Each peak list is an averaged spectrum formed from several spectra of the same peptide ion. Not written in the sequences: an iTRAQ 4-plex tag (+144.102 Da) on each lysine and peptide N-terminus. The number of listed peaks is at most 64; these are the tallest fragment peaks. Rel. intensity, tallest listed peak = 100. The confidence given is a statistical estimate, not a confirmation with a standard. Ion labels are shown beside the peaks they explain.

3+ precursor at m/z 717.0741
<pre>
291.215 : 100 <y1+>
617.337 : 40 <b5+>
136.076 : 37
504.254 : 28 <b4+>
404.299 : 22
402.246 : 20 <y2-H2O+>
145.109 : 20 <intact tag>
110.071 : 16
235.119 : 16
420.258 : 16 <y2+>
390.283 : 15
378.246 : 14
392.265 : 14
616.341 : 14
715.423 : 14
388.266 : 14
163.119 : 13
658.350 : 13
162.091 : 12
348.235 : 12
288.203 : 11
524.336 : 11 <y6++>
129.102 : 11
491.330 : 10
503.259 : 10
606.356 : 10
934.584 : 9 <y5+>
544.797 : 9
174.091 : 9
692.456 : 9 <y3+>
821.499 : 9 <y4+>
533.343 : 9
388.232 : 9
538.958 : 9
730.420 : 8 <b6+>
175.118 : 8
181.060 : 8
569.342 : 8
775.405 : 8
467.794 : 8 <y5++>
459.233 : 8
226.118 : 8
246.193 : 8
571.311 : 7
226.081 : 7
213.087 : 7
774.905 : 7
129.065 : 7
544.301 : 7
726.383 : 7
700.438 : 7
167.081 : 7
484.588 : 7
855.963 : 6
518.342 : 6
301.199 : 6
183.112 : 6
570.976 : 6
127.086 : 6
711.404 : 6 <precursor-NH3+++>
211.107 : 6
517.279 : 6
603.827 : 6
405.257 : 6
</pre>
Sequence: SSANLINEEIIEKEK, 99%
Modifications: only the fixed ones | Intensity explained: 36% | Bond coverage: 9 of 14

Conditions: Species sampled: Plasmodium falciparum. Peptides were fragmented with HCD.